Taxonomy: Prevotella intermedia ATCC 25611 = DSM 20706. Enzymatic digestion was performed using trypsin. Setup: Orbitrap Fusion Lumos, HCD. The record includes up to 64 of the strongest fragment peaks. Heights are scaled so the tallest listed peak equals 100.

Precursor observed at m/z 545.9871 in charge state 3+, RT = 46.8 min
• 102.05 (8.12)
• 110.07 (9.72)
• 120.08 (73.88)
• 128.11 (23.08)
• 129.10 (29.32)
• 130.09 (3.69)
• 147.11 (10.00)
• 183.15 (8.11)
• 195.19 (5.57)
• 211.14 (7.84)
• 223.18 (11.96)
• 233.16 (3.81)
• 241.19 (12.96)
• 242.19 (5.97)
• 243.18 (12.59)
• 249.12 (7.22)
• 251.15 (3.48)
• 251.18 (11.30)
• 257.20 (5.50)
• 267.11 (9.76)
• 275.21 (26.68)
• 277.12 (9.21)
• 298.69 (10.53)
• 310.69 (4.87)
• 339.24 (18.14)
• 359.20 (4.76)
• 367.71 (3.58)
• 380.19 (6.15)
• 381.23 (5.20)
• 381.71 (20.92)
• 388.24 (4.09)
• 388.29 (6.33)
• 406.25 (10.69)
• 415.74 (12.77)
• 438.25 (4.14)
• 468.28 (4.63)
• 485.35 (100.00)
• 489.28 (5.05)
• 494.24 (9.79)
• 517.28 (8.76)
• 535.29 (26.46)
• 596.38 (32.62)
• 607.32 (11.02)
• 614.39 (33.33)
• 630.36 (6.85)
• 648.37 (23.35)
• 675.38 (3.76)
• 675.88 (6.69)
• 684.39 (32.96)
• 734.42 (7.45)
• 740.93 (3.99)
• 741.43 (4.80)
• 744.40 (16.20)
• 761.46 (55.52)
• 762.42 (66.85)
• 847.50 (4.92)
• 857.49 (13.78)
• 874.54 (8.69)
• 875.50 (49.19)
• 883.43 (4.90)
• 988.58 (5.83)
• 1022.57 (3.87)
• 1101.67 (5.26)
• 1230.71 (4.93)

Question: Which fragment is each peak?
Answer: 102.05 imm E; 110.07 imm H; 120.08 imm F; 128.11 a1+; 129.10 y1-H2O+; 130.09 y1-NH3+; 147.11 y1+; 183.15 PI-CO internal; 211.14 PI internal; 241.19 a2+; 242.19 IK internal; 243.18 y4++; 249.12 FE-CO internal; 251.15 LH internal; 251.18 b2-H2O+; 257.20 y2-H2O+; 267.11 HE internal; 275.21 y2+; 277.12 FE internal; 298.69 y5-H2O++; 339.24 PIK internal; 380.19 LHE internal; 381.23 y6++; 381.71 b6++; 388.24 b3-H2O+; 388.29 y3+; 406.25 b3+; 438.25 b7++; 468.28 EPIK internal; 485.35 y4+; 494.24 HELN internal; 517.28 b4-H2O+; 535.29 b4+; 596.38 y5-H2O+; 614.39 y5+; 630.36 b5-H2O+; 648.37 b5+; 675.38 y11-H2O++; 675.88 y11-NH3++; 684.39 y11++; 734.42 a6+; 740.93 y12++; 741.43 y12++ isotope; 744.40 b6-H2O+; 761.46 y6+; 762.42 b6+; 847.50 a7+; 857.49 b7-H2O+; 874.54 y7+; 875.50 b7+; 988.58 y8+; 1022.57 b8+; 1101.67 y9+; 1230.71 y10+

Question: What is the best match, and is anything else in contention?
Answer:
1. (ac)-LLHELNLFEPIKK - fairly high, 85%

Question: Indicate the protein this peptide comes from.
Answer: Pyridoxal 5'-phosphate synthase subunit PdxT (pdxT, A0A0S3UJW0), residues 55 to 67.

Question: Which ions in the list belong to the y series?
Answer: y1, y2, y3, y4, y5, y6, y7, y8, y9, y10, y11 and y12.

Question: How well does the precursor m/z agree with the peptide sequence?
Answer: Calculated m/z 545.9871 implies an error of -0.1 ppm.